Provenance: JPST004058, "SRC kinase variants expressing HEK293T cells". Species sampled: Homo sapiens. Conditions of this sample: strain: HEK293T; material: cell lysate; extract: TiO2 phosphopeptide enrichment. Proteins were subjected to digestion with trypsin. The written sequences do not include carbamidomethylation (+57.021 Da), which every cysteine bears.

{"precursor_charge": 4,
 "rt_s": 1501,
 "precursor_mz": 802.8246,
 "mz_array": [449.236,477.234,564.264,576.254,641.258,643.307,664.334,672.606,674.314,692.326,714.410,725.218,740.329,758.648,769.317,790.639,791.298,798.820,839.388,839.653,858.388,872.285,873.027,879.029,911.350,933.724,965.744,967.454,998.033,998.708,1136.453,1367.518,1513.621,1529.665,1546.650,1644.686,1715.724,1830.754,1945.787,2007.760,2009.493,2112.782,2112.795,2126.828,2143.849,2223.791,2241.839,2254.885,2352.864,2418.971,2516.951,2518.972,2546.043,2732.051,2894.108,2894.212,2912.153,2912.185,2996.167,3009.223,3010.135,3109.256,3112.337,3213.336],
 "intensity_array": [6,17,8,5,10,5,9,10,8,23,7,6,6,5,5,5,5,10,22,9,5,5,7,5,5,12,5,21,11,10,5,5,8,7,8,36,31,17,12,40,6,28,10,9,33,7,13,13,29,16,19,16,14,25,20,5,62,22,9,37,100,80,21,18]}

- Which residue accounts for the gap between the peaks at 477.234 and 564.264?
  The interval measures 87.030 and matches serine (S), residue mass 87.032.

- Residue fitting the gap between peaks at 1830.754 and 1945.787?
  That is a gap of 115.033, so it matches aspartate (D) (residue mass 115.027).

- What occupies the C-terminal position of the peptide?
  Lysine [K].

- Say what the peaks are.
  714.410 [y7] | 643.307 [y11++] | 1529.665 [y13] | 1644.686 [y14] | 1715.724 [y15] | 1830.754 [y16] | 1945.787 [y17] | 2112.782 [y18] | 2241.839 [y19] | 790.639 [y20+++] | 2516.951 [y21] | 839.653 [y21+++] | 2732.051 [y23] | 911.350 [y23+++] | 3010.135 [y25] | 3109.256 [y26] | 477.234 [b4] | 564.264 [b5] | 692.326 [b6] | 839.388 [b7] | 967.454 [b8] | 2143.849 [y19-H3PO4] | 2223.791 [y19-H2O] | 2352.864 [y20-NH3] | 1136.453 [y20-H3PO4++] | 2418.971 [y21-H3PO4] | 2912.153 [y25-H3PO4] | 674.314 [b6-H2O] | 664.334 [a6]

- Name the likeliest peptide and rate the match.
  * VVDYSQFQES(ph)DDADEDY(ph)GRDSGPPTKK (confident, 99%)

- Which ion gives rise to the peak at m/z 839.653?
  The annotation at m/z 839.653 is y21+++, which stands for the last 21 residues (FQESDDADEDYGRDSGPPTKK), charge 3+.

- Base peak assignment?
  The ion y25 gives the peak at m/z 3010.135; it corresponds to the last 25 residues (DYSQFQESDDADEDYGRDSGPPTKK), charge 1+.

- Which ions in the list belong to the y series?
  y7, y11, y13, y14, y15, y16, y17, y18, y19, y20, y21, y23, y25 and y26.

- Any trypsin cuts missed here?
  No cut occurred after R19 and K26, so the count is 2.